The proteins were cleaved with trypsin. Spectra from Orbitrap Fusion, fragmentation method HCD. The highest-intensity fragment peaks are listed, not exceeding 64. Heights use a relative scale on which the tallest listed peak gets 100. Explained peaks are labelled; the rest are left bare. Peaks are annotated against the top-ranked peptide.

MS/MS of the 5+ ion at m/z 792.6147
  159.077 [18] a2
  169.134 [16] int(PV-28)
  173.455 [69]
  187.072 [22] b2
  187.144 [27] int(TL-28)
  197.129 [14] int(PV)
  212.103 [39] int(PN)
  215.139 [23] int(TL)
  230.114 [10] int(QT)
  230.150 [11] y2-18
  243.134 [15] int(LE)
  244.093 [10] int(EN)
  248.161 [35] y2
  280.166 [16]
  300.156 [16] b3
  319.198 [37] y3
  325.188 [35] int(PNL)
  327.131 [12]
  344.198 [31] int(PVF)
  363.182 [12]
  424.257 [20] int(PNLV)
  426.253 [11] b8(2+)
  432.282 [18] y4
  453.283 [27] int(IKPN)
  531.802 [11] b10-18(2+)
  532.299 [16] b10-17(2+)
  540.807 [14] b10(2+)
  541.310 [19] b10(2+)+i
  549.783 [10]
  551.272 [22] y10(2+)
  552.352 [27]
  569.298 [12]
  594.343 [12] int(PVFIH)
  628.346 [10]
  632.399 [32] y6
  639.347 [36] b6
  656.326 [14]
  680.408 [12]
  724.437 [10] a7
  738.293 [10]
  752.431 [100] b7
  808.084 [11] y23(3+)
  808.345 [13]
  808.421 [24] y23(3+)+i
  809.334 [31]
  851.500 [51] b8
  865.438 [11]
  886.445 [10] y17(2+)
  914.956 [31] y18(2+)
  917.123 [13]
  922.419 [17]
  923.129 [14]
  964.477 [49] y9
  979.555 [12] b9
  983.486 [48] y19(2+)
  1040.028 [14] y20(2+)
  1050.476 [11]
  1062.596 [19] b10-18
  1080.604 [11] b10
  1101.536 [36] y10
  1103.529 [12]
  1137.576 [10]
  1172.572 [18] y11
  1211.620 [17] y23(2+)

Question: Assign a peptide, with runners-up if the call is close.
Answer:
1. DAIKPNLVQTLENTPVFIHGGPFANIAHGC(+57.02)N(+0.98)SILATK - 0.98

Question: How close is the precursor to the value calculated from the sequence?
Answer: m/z calculated: 792.6155. Resulting error: -1.0 ppm.

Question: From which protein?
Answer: Formate--tetrahydrofolate ligase (fhs, Q8RHF4), residues 248 to 284.

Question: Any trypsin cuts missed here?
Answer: No missed cleavages.